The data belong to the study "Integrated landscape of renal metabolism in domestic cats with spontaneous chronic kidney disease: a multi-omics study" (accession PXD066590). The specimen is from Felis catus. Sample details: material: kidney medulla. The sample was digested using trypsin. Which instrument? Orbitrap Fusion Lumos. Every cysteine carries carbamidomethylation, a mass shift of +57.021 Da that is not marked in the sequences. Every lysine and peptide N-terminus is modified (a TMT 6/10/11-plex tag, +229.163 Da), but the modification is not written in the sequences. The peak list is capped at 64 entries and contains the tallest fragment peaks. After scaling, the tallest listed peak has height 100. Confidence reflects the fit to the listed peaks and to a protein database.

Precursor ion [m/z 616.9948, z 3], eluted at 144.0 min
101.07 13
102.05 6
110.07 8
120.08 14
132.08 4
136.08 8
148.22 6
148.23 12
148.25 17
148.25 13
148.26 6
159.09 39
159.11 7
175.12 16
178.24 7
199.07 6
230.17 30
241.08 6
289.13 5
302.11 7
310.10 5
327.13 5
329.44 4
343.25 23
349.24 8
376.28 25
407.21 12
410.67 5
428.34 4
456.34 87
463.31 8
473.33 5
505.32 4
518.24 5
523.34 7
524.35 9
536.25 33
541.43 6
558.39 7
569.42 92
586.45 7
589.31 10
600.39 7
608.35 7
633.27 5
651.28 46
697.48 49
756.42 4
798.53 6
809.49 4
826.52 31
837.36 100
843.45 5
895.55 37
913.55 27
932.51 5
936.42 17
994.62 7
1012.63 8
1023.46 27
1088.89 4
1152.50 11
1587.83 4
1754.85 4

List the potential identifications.
- LLIQESVWDETMR, 0.99

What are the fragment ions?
{"imm(Q)": 101.07, "imm(E)": 102.05, "imm(W)": 159.09, "y1": 175.12, "cleaved tag": 230.17, "y2-NH3": 289.13, "internal-WD": 302.11, "b1": 343.25, "y3": 407.21, "y6-NH3 2+": 410.67, "a2": 428.34, "b2": 456.34, "y4-H2O": 518.24, "y4": 536.25, "a3": 541.43, "b3": 569.42, "y5-H2O": 633.27, "y5": 651.28, "b4": 697.48, "a5": 798.53, "b5-NH3": 809.49, "b5": 826.52, "y6": 837.36, "b6-H2O": 895.55, "b6": 913.55, "y7": 936.42, "b7-H2O": 994.62, "b7": 1012.63, "y8": 1023.46, "y9": 1152.50}

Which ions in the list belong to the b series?
b1, b2, b3, b4, b5, b6 and b7.

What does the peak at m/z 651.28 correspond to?
The ion y5 accounts for m/z 651.28: the last 5 residues (DETMR), charge 1+.

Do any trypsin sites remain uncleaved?
None were missed.